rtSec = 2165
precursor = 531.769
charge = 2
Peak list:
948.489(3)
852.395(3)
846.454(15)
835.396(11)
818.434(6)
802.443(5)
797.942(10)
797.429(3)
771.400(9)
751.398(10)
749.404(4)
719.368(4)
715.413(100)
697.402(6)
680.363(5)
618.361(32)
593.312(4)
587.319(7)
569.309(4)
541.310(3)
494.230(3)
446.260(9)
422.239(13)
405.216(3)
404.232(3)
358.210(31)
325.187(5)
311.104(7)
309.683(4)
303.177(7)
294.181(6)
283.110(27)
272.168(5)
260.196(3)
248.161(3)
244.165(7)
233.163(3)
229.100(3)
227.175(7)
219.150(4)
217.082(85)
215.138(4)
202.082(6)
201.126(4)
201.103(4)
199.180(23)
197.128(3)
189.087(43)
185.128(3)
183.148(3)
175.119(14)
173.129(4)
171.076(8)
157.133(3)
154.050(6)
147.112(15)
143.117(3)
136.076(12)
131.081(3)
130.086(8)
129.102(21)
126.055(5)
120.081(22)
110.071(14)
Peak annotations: Imm-F (120.08) | y1-H2O (129.10) | y1-NH3 (130.09) | y1 (147.11) | a2 (189.09) | int(PV) (197.13) | int(MP-CO) (201.10) | b2 (217.08) | int(MP) (229.10) | y2 (294.18) | y5 2+ (309.68) | int(PVQ) (325.19) | y6 2+ (358.21) | y3-H2O (404.23) | y3-NH3 (405.22) | y3 (422.24) | int(PPVQF) (569.31) | y5 (618.36) | y6 (715.41) | y7 (846.45)
Likeliest peptide: SEMPPVQFK
Match confidence: 99%
PTMs: none; Elemental formula: C48H75N11O14S; Calculated monoisotopic mass: 1061.5216 Da; Bond coverage: 6 of 8; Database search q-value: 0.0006; Order taken from the database: S1-E2, P5-V6

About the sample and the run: Organisms in this study: Homo sapiens and Mus musculus. Sample details: strain: C57BL/6; material: cerebellum; genotype: wild type; extract: whole tissue lysate (8 M urea); method: Orbitrap Exploris 480. Cleaved with trypsin. Precursors were fragmented using HCD.